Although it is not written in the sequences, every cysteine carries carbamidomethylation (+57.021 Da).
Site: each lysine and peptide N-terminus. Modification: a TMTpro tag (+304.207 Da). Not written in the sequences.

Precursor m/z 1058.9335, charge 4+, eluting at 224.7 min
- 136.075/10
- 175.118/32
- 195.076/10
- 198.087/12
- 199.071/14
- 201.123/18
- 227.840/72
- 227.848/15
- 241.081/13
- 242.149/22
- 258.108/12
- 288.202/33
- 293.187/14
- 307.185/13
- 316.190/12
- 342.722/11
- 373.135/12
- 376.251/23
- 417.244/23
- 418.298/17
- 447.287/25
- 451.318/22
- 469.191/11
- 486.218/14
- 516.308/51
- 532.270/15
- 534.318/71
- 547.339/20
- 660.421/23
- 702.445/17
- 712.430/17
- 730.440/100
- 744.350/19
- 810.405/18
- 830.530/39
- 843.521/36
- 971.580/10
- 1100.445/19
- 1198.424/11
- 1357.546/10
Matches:
  AASPVLQEDIDIEGVQS[+79.9663]EGQDNGAEDS[+79.9663]GDT[+79.9663]EDELR - 45%
  something else - 55%
Neutral mass: 4231.705 Da
Fragment matches:
175.118: y1+
242.149: LQ internal
258.108: QE internal
288.202: y2+
373.135: QED internal
376.251: b1+
417.244: y3+
447.287: b2+
486.218: LQED internal
516.308: b3-H2O+
532.270: y4+
534.318: b3+
702.445: a5+
712.430: b5-H2O+
730.440: b5+
744.350: y6-H3PO4+
843.521: b6+
971.580: b7+
1198.424: y10-H3PO4+

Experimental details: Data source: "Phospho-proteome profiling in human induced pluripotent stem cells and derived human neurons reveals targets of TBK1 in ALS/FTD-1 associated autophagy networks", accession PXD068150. The sample was obtained from Homo sapiens. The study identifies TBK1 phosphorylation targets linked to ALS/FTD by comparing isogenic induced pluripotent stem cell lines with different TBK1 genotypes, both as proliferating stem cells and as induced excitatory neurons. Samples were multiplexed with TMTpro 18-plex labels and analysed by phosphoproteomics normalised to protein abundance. For digestion, trypsin was used. Fragmentation used: HCD.